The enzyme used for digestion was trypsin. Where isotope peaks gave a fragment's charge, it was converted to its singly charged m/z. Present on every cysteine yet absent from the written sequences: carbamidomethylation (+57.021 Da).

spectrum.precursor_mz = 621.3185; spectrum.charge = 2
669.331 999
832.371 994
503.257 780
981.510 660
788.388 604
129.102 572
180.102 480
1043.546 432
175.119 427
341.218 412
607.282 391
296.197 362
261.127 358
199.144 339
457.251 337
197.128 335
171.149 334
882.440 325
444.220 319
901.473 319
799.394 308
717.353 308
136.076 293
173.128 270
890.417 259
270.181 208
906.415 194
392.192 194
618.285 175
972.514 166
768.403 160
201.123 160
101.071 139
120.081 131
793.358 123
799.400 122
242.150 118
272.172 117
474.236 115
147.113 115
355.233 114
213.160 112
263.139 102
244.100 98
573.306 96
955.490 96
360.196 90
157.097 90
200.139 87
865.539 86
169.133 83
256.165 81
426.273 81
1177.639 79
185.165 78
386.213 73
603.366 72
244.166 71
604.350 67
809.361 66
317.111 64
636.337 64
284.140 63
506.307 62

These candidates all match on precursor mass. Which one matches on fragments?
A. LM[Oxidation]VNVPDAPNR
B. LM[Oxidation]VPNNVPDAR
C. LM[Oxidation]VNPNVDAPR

A

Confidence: very strong, 99%
Matched peaks: y(1)+ (175.119), y(3)+ (386.213), y(4)+ (457.251), y(6)+ (669.331), y(7)+ (768.403), y(8)+ (882.440), y(9)+ (981.510), b(2)+ (261.127), b(3)+ (360.196), b(4)+ (474.236), b(5)+ (573.306), b(2)-CH4SO+ (197.128), b(3)-CH4SO+ (296.197)